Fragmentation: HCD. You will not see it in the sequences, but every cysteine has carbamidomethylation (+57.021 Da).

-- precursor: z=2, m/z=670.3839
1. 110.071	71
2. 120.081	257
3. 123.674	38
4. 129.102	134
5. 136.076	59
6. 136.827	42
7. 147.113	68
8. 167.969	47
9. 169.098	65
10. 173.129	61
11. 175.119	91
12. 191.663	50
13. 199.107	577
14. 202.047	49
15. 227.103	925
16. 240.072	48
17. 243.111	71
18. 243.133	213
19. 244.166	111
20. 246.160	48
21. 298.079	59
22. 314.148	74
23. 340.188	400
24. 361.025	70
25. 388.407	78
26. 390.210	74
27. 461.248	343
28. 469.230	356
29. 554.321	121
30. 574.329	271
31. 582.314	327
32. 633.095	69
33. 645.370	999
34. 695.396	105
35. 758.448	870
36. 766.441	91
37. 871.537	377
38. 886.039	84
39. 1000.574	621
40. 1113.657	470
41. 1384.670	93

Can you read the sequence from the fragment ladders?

With m/z 670.3839 and charge 2+, the precursor has a neutral mass of 1338.753 Da.

From the C-terminus, the y series, with water plus one proton (19.018) as its origin:
y1 175.119: +156.101 = R
y(n) 390.210: +215.091 = tentatively N + T, or Q + S, order unknown
y(n) 461.248: +71.038 = A
y(n) 574.329: +113.081 = L/I
y(n) 645.370: +71.041 = A
y(n) 758.448: +113.078 = L/I
y(n) 871.537: +113.089 = L/I
y(n) 1000.574: +129.037 = E
y(n) 1113.657: +113.083 = L/I
From the end of the y ladder to the whole peptide (MH+): 226.10 = tentatively E + P, order unknown

b ladder (N-terminus first), start = proton (1.007):
b2 227.103: +226.096 = tentatively E + P, order unknown
b3 340.188: +113.085 = L/I
b4 469.230: +129.042 = E
b5 582.314: +113.084 = L/I
b6 695.396: +113.082 = L/I
b7 766.441: +71.045 = A

Combined: <gap 226.096>LELLALA<gap 215.091>R. These steps give only the mass of each gap. Each L may be isoleucine.

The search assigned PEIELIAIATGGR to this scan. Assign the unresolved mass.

- PE: calculated 226.095, observed 226.096
- TGG: calculated 215.091, observed 215.091
The peptide's calculated mass is 1338.751 Da.

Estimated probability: 0.99
Peak annotations:
175.119 → y_1
199.107 → a_2
227.103 → b_2
243.133 → int EI
340.188 → b_3
390.210 → y_4
461.248 → y_5
469.230 → b_4
554.321 → a_5
574.329 → y_6
582.314 → b_5
645.370 → y_7
695.396 → b_6
758.448 → y_8
766.441 → b_7
871.537 → y_9
1000.574 → y_10
1113.657 → y_11